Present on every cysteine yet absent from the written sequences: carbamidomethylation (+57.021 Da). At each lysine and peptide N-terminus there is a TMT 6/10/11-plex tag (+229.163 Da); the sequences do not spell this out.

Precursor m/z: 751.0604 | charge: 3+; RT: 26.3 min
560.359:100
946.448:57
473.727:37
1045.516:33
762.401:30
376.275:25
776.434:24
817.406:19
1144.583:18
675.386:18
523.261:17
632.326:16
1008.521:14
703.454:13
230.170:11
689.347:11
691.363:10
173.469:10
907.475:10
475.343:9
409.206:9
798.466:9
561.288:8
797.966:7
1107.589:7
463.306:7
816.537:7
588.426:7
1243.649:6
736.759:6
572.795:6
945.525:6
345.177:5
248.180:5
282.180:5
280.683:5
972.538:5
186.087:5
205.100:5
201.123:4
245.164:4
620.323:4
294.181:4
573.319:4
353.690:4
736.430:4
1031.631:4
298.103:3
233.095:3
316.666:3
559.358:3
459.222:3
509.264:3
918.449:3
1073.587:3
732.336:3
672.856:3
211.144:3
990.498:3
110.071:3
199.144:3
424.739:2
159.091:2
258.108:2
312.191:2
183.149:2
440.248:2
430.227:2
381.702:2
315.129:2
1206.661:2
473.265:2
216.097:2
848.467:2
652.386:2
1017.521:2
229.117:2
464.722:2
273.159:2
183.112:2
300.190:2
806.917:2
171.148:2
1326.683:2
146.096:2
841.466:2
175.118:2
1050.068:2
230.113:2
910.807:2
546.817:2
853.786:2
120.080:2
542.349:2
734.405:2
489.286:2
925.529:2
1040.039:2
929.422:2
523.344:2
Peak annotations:
* 376.275 = y1
* 463.306 = y2
* 560.359 = y3
* 280.683 = y3(2+)
* 675.386 = y4
* 776.434 = y5
* 907.475 = y6
* 1008.521 = y7
* 1107.589 = y8
* 1206.661 = y9
* 561.288 = b3
* 632.326 = b4
* 689.347 = b5
* 817.406 = b6
* 946.448 = b7
* 1045.516 = b8
* 1144.583 = b9
* 1243.649 = b10
* 542.349 = y3-18
* 929.422 = b7-17
* 1326.683 = b11-18
* 918.449 = a7
* 1017.521 = a8
* 171.148 = int(VV-28)
* 183.112 = int(VT-18)
* 186.087 = int(GQ)
* 199.144 = int(VV)
* 201.123 = int(VT)
* 205.100 = int(TM-28)
* 229.117 = int(EV)
* 230.113 = int(QE-28)
* 233.095 = int(TM)
* 258.108 = int(QE)
* 282.180 = int(VVT-18)
* 300.190 = int(VVT)
* 315.129 = int(GQE)
* 230.170 = cleaved tag
Candidate sequences:
- AMEAGQEVVVTMTDPSK, 99%
Precursor error: -2.1 ppm
Share of listed intensity explained: 58%
Protein match: Serine-type endopeptidase-like protein (CTHT_0039850, G0S8P3)
Taxon: Chaetomium thermophilum
Stretches of unproven order: A1-E3

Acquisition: The sample is from Thermochaetoides thermophila. Sample details: strain: CGMCC 3.17990; material: mycelium; medium: CCM medium; time: 3 days growth; temperature: 30, 50 and 55 °C mixed in one TMT set; fraction: 13. The protease here was trypsin. The measurements used Q Exactive Plus as the mass spectrometer and HCD for fragmentation.